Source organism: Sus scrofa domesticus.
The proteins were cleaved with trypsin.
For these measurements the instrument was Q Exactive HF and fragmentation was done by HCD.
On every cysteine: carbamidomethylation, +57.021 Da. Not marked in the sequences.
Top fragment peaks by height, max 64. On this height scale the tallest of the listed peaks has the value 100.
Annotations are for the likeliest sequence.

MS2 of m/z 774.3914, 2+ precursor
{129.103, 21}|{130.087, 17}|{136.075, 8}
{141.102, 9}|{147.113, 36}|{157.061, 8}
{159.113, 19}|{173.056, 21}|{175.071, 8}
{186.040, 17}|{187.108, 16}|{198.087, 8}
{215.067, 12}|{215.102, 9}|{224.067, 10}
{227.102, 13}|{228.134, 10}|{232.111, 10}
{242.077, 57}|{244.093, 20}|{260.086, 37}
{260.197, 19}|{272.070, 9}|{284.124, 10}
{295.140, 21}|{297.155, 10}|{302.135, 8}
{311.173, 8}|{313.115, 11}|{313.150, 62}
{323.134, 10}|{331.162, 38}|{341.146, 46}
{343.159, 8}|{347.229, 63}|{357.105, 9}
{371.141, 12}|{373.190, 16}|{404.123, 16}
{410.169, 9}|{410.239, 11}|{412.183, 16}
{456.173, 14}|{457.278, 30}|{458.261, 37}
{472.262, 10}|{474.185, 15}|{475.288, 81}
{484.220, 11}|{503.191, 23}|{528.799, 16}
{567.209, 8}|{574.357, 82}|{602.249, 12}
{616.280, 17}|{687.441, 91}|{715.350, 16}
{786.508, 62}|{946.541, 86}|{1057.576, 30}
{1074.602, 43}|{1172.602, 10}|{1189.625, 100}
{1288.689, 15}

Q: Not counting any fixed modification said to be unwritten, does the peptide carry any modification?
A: None to report.

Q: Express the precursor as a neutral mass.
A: First m/z − 1.00728, then × 2: 1546.768 Da.

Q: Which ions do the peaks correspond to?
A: 147.113 is y1+, 260.197 is y2+, 347.229 is y3+, 475.288 is y4+, 574.357 is y5+, 687.441 is y6+, 786.508 is y7+, 946.541 is y8+, 1074.602 is y9+, 1189.625 is y10+, 1288.689 is y11+, 173.056 is b2+, 260.086 is b3+, 474.185 is b5+, 129.103 is y1-H2O+, 130.087 is y1-NH3+, 457.278 is y4-H2O+, 458.261 is y4-NH3+, 1057.576 is y9-NH3+, 528.799 is y9-H2O++, 1172.602 is y10-NH3+, 242.077 is b3-H2O+, 341.146 is b4-H2O+, 456.173 is b5-H2O+, 159.113 is int(SV-CO), 187.108 is int(SV), 215.102 is int(VD), 228.134 is int(VQ), 244.093 is int(DQ), 284.124 is int(DSV-H2O), 302.135 is int(DSV), 343.159 is int(VDQ), 373.190 is int(CVL), 404.123 is int(DQC), 472.262 is int(CVLV), 503.191 is int(VDQC)

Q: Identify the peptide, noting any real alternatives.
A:
* GDSVDQCVLVQSIK - 99%

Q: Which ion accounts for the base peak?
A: The identity of the m/z 1189.625 peak is y10+: the last 10 residues (DQCVLVQSIK), charge 1+.

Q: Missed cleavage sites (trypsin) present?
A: Missed cleavages: none.